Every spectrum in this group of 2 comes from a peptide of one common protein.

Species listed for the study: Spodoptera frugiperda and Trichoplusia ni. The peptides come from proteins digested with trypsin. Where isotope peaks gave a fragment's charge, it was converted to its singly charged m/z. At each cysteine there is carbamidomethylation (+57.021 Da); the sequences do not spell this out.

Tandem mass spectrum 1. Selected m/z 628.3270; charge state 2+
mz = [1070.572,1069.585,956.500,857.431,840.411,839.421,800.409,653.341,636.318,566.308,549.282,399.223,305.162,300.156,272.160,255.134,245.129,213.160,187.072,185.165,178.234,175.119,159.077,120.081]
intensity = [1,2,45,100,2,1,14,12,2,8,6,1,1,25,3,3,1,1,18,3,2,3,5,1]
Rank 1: DALVGFSPFFR (high, 99%)
Peak labels:
- 120.08: immonium F
- 159.08: a2
- 175.12: y1
- 185.17: internal LV-CO
- 187.07: b2
- 213.16: internal LV
- 245.13: internal PF
- 272.16: a3
- 300.16: b3
- 305.16: y2-NH3
- 399.22: b4
- 549.28: y4-NH3
- 566.31: y4
- 636.32: y5-NH3
- 653.34: y5
- 800.41: y6
- 839.42: y7-H2O
- 840.41: y7-NH3
- 857.43: y7
- 956.50: y8
- 1069.59: y9

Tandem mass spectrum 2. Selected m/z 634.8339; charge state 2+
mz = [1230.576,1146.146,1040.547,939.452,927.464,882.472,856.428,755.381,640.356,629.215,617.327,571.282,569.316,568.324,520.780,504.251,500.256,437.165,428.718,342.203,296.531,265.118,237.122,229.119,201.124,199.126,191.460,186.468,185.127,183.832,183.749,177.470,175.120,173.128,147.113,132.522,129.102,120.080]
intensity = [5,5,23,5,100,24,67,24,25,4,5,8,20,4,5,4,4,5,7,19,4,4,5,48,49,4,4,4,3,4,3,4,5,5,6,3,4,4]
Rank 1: DLLATDAGHSLR (high, 99%)
Peak labels:
- 175.12: y1
- 185.13: internal LA
- 201.12: a2
- 229.12: b2
- 342.20: b3
- 428.72: y8++
- 520.78: y10++
- 569.32: y5
- 640.36: y6
- 755.38: y7
- 856.43: y8
- 927.46: y9
- 1040.55: y10

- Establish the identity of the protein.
  Kinesin-like protein Klp98A (LOC113504789, A0A7E5WQL2, Trichoplusia ni).

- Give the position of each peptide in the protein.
  DLLATDAGHSLR (158-169), DALVGFSPFFR (1304-1314).

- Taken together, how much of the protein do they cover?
  The peptides include 23 of the 1326 residues of the protein (2%).